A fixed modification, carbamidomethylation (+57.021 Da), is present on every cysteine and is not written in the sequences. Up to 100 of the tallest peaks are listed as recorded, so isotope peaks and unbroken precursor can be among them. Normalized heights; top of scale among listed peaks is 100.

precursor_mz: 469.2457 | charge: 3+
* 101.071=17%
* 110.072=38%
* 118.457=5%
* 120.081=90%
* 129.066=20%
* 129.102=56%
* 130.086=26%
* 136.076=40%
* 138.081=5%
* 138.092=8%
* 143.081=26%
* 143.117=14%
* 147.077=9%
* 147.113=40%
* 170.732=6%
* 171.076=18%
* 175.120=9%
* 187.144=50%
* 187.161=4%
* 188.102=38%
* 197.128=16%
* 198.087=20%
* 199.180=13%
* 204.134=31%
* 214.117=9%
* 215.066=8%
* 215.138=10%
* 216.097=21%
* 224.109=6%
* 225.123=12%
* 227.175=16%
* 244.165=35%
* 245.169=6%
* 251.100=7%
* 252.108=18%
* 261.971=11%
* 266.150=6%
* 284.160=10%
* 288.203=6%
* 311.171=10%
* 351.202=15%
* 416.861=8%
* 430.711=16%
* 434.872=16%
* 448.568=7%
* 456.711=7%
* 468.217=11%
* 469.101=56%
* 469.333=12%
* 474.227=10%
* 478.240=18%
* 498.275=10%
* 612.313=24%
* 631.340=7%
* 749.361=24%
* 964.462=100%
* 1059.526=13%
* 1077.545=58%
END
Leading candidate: NTILSQHNFFGK
Match probability: 0.99
Mods: none | Chemical formula: C64H96N18O18 | Theoretical neutral mass: 1404.7150 Da | Bond coverage: 8 of 11 | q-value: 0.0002 | Protein match: CubicO group peptidase, beta-lactamase class C family (SAMN05444388_102226, A0A1M5IRV2) | Residues: 257-268 | Protein's organism: Flavobacterium johnsoniae | Measured neutral mass: 1404.715 Da
Peaks accounted for: 101.071 is immonium Q, 110.072 is immonium H, 120.081 is immonium F, 129.102 is y1-H2O, 130.086 is y1-NH3, 147.113 is y1, 187.144 is internal TI-CO, 188.102 is a2, 197.128 is internal TI-H2O, 198.087 is b2-H2O, 199.180 is internal IL-CO, 204.134 is y2, 215.138 is internal TI, 216.097 is b2, 227.175 is internal IL, 252.108 is internal HN, 311.171 is b3-H2O, 351.202 is y3, 498.275 is y4, 612.313 is y5, 964.462 is y8, 1059.526 is y9-H2O, 1077.545 is y9

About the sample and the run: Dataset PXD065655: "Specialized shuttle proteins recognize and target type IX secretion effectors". Source organism: Flavobacterium johnsoniae. The proteins were cleaved with trypsin. Instrument: Q Exactive Plus. Processing: isotope clusters collapsed and converted to charge 1; other peaks left as measured.